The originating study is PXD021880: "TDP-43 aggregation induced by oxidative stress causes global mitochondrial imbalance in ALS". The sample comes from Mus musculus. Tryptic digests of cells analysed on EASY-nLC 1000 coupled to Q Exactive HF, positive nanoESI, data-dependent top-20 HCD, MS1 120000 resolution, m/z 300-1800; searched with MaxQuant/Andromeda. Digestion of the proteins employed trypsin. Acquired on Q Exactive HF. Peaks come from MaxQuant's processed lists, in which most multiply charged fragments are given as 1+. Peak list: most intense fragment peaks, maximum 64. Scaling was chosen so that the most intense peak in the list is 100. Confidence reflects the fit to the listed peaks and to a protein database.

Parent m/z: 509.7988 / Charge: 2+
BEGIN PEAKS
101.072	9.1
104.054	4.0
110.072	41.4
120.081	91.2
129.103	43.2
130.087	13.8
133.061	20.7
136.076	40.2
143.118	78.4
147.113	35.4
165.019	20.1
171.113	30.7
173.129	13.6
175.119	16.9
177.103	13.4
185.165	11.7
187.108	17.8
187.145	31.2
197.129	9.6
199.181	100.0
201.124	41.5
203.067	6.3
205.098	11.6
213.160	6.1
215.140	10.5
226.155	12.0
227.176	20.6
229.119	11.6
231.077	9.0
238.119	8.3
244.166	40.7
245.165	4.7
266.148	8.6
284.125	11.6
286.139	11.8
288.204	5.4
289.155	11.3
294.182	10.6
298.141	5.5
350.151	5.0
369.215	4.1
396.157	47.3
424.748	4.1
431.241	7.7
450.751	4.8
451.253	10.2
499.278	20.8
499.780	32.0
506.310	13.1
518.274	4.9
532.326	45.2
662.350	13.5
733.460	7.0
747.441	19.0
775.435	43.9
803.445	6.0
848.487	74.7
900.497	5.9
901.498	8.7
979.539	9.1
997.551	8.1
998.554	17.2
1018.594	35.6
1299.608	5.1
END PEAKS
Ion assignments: -
Peptide matches: unknown
Neutral mass: 1017.583 Da